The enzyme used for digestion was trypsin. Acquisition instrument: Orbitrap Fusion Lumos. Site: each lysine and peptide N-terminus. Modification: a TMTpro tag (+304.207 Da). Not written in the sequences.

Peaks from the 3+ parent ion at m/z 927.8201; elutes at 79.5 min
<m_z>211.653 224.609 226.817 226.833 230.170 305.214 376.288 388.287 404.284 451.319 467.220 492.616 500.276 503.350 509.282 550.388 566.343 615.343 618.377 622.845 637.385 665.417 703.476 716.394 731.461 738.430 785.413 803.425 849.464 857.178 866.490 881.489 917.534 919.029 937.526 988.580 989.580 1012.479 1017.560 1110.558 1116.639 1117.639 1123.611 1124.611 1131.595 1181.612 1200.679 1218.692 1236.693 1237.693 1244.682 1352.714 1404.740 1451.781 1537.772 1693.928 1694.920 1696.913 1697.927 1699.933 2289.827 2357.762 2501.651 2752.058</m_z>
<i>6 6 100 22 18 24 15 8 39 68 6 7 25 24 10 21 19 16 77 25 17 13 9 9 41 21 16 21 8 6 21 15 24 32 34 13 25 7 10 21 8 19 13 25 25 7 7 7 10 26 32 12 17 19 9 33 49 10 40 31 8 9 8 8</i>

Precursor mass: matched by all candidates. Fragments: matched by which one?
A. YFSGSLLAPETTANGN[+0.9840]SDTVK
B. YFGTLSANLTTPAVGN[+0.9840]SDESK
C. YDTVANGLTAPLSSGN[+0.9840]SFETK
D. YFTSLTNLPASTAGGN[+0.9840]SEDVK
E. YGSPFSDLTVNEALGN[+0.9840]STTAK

Pick D, YFTSLTNLPASTAGGN[+0.9840]SEDVK.

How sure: 95%
Explained peaks:
ion	m/z
cleaved tag	305.214
y1+	451.319
y2+	550.388
b2+	615.343
y3+	665.417
b3+	716.394
b4-H2O+	785.413
b4+	803.425
y5+	881.489
b6+	1017.560
y8+	1110.558
b7+	1131.595
b8+	1244.682
y13+	1537.772